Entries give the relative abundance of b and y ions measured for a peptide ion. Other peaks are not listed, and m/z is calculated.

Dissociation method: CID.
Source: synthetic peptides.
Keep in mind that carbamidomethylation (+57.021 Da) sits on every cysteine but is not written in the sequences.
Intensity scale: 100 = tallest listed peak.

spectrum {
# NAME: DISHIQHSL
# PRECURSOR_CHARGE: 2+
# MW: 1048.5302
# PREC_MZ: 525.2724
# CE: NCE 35
m/z | intensidad | asignación
831.411 | 19 | b7
821.426 | 28 | y7
734.394 | 10 | y6
694.352 | 25 | b6
597.336 | 18 | y5
566.293 | 20 | b5
484.251 | 10 | y4
467.759 | 25 | y8++
459.725 | 100 | b8++
453.209 | 15 | b4
416.209 | 40 | b7++
411.217 | 66 | y7++
367.701 | 15 | y6++
356.193 | 15 | y3
316.150 | 3 | b3
229.118 | 8 | b2
219.134 | 11 | y2
}

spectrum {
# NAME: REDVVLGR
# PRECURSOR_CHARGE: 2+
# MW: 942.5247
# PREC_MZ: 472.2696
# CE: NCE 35
m/z | intensidad | asignación
787.431 | 24 | y7
769.420 | 26 | b7
712.399 | 28 | b6
658.388 | 22 | y6
599.315 | 35 | b5
543.361 | 100 | y5
500.246 | 11 | b4
444.293 | 20 | y4
401.178 | 85 | b3
394.219 | 4 | y7++
385.214 | 7 | b7++
345.224 | 11 | y3
329.698 | 9 | y6++
286.151 | 11 | b2
272.184 | 2 | y5++
232.140 | 4 | y2
175.119 | 28 | y1
}

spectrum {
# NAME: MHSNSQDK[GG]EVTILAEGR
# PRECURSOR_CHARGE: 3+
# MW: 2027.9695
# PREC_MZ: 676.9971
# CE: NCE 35
m/z | intensidad | asignación
1371.596 | 1 | b11
1270.548 | 4 | b10
1171.480 | 4 | b9
1042.437 | 1 | b8
987.547 | 9 | y9
949.472 | 6 | y16++
927.936 | 7 | b16++
899.425 | 25 | b15++
880.942 | 54 | y15++
858.504 | 27 | y8
837.426 | 9 | y14++
834.904 | 23 | b14++
800.299 | 26 | b7
799.386 | 64 | b13++
780.405 | 9 | y13++
759.436 | 76 | y7
742.844 | 71 | b12++
736.889 | 3 | y12++
686.302 | 9 | b11++
685.272 | 13 | b6
658.388 | 100 | y6
635.778 | 75 | b10++
615.346 | 19 | y10++
586.243 | 50 | b9++
557.214 | 7 | b5
545.304 | 78 | y5
521.722 | 12 | b8++
494.277 | 2 | y9++
470.182 | 7 | b4
432.220 | 51 | y4
429.756 | 3 | y8++
400.653 | 53 | b7++
380.222 | 1 | y7++
361.183 | 14 | y3
356.139 | 4 | b3
343.140 | 3 | b6++
329.698 | 4 | y6++
279.110 | 2 | b5++
269.107 | 9 | b2
235.594 | 1 | b4++
232.140 | 15 | y2
}

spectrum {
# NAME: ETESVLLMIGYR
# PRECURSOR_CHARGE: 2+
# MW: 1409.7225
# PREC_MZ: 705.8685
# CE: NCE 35
m/z | intensidad | asignación
1281.687 | 1 | y11
1236.618 | 9 | b11
1180.639 | 6 | y10
1073.555 | 37 | b10
1051.597 | 13 | y9
1016.533 | 42 | b9
964.565 | 11 | y8
903.449 | 27 | b8
865.496 | 100 | y7
772.409 | 21 | b7
752.412 | 66 | y6
659.325 | 21 | b6
641.347 | 41 | y11++
639.328 | 90 | y5
590.823 | 5 | y10++
546.241 | 15 | b5
526.302 | 3 | y9++
508.288 | 75 | y4
482.786 | 4 | y8++
447.172 | 4 | b4
395.204 | 94 | y3
376.710 | 2 | y6++
360.140 | 7 | b3
338.182 | 46 | y2
231.098 | 1 | b2
}

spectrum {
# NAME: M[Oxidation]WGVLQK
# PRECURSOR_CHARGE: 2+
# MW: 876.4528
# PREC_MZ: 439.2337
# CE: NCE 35
m/z | intensidad | asignación
731.354 | 15 | b6
730.425 | 11 | y6
603.296 | 7 | b5
544.345 | 100 | y5
490.212 | 11 | b4
487.324 | 10 | y4
391.143 | 8 | b3
388.255 | 24 | y3
365.716 | 3 | y6++
334.122 | 23 | b2
275.171 | 8 | y2
272.676 | 3 | y5++
244.166 | 19 | y4++
147.113 | 8 | y1
}

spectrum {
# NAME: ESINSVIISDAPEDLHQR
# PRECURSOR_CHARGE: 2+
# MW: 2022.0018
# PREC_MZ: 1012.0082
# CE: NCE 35
m/z | intensidad | asignación
1848.897 | 4 | b17
1720.839 | 6 | b16
1583.780 | 3 | b15
1579.807 | 4 | y14
1492.775 | 8 | y13
1470.696 | 7 | b14
1393.707 | 68 | y12
1355.669 | 2 | b13
1280.623 | 74 | y11
1226.626 | 2 | b12
1167.539 | 100 | y10
1129.573 | 10 | b11
1080.507 | 30 | y9
1058.536 | 11 | b10
965.480 | 91 | y8
947.487 | 10 | y17++
943.509 | 4 | b9
924.952 | 2 | b17++
903.971 | 10 | y16++
894.443 | 84 | y7
856.477 | 8 | b8
847.429 | 4 | y15++
797.390 | 5 | y6
790.407 | 3 | y14++
743.393 | 8 | b7
697.357 | 6 | y12++
668.347 | 11 | y5
640.815 | 2 | y11++
630.309 | 5 | b6
584.273 | 2 | y10++
553.320 | 22 | y4
531.241 | 2 | b5
444.209 | 2 | b4
440.236 | 8 | y3
303.178 | 2 | y2
}

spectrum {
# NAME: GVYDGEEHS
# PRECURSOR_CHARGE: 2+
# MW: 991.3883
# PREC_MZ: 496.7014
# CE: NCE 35
m/z | intensidad | asignación
887.353 | 1 | b8
836.306 | 66 | y7
750.294 | 2 | b7
673.242 | 31 | y6
621.251 | 3 | b6
558.215 | 21 | y5
468.191 | 3 | y8++
444.180 | 7 | b8++
435.187 | 14 | b4
418.656 | 100 | y7++
372.151 | 5 | y3
337.125 | 1 | y6++
320.160 | 10 | b3
243.109 | 2 | y2
157.097 | 9 | b2
}

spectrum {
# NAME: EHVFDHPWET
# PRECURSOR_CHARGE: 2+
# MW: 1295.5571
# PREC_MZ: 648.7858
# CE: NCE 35
m/z | intensidad | asignación
1177.506 | 4 | b9
1048.464 | 7 | b8
1030.463 | 46 | y8
931.394 | 43 | y7
862.384 | 2 | b7
784.326 | 12 | y6
765.331 | 36 | b6
669.299 | 7 | y5
628.273 | 9 | b5
589.257 | 100 | b9++
584.265 | 16 | y9++
532.240 | 48 | y4
524.735 | 14 | b8++
515.735 | 12 | y8++
513.246 | 5 | b4
435.187 | 4 | y3
366.177 | 23 | b3
267.109 | 23 | b2
249.108 | 34 | y2
}

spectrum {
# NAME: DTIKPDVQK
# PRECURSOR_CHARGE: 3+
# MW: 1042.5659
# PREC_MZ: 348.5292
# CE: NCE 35
m/z | intensidad | asignación
586.320 | 8 | y5
464.777 | 4 | y8++
458.261 | 5 | b4
449.237 | 4 | b8++
414.253 | 100 | y7++
374.240 | 3 | y3
357.711 | 31 | y6++
330.166 | 2 | b3
293.663 | 5 | y5++
275.171 | 3 | y2
217.082 | 21 | b2
147.113 | 1 | y1
}